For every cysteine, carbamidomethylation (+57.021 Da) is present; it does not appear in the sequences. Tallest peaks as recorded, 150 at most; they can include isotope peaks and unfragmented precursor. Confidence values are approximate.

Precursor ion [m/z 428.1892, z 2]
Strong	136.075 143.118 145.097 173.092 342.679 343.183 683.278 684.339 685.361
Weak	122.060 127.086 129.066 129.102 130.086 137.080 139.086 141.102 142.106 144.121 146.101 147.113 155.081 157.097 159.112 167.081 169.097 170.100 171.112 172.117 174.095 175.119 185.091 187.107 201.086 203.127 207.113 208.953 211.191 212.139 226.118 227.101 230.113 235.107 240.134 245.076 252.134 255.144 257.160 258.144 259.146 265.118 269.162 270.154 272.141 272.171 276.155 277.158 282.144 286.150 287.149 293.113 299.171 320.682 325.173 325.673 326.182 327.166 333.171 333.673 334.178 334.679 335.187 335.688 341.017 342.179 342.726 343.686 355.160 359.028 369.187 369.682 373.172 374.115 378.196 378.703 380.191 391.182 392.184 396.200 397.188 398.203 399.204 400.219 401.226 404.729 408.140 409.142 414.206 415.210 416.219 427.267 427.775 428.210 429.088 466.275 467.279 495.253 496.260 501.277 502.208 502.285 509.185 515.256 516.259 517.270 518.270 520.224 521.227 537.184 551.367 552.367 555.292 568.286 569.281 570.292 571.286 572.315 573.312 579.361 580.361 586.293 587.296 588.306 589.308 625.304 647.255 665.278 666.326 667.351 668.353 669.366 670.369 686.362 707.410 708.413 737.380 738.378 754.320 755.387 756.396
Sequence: TAYEDEK
Reliability: 0.99
Other possibilities: none in contention
Monoisotopic mass: 854.3658 Da
Precursor error: -2.3 ppm
Cleavages seen: 6 of 6
Order not fixed by the main ion series: none
Fragment assignments: y1-H2O 129.10 | y1-NH3 130.09 | imm(Y) 136.08 | imm(Y) isotope 137.08 | a2 145.10 | a2 isotope 146.10 | y1 147.11 | b2-H2O 155.08 | b2 173.09 | b2 isotope 174.10 | y2-H2O 258.14 | y2-H2O isotope 259.15 | y2 276.16 | y2 isotope 277.16 | y3-H2O 373.17 | y3 391.18 | y3 isotope 392.18 | YED internal 408.14 | YED internal isotope 409.14 | y4 520.22 | y4 isotope 521.23 | YEDE internal 537.18 | y5-H2O 665.28 | y6 754.32

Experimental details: The sample was prepared from Arabidopsis thaliana. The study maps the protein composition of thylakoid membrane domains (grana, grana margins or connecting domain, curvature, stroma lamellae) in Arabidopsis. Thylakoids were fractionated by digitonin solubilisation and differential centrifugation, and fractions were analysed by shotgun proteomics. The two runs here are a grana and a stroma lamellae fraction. Sample conditions: strain: Col-0; genotype: wild type; material: thylakoid stroma lamellae fraction. Proteolysis was carried out with trypsin. Which instrument and fragmentation? Q Exactive and HCD.